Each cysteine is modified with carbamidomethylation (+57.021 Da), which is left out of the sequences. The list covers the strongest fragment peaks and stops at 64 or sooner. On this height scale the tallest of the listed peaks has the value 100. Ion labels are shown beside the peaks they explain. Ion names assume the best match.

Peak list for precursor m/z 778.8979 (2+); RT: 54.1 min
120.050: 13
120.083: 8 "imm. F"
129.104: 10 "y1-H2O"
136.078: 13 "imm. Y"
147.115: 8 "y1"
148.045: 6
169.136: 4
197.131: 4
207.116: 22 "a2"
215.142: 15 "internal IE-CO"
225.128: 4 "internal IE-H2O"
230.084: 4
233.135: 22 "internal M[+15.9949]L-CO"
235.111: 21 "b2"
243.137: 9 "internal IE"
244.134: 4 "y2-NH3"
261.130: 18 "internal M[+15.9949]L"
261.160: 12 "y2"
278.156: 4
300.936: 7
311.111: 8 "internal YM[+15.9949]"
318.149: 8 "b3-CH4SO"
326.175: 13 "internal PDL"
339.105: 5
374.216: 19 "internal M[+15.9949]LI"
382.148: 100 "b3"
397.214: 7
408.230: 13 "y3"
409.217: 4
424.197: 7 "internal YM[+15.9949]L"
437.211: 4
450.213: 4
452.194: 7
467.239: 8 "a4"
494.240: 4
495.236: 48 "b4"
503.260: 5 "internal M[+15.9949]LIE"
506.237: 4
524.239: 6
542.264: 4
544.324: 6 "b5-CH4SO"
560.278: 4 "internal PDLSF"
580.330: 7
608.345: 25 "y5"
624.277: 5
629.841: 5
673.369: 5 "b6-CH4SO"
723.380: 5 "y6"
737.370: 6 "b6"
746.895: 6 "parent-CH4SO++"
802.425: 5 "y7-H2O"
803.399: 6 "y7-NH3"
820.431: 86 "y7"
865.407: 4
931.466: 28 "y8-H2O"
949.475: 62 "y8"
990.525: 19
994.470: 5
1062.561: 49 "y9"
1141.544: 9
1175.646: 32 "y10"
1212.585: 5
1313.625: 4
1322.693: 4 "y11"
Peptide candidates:
1. AYM[+15.9949]LIEPDLSFNK (0.99)
Modified residues: oxidation on M3; Precursor mass error: +14.1 ppm; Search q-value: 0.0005; Protein: Phosphoenolpyruvate-protein phosphotransferase (ptsP, A0A5F0N0H4); Protein positions: 19-31; Measured neutral mass: 1555.781 Da

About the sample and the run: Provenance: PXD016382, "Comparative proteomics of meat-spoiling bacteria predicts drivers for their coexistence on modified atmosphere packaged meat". Digest: trypsin. Fragmentation: HCD; instrument: Q Exactive HF-X.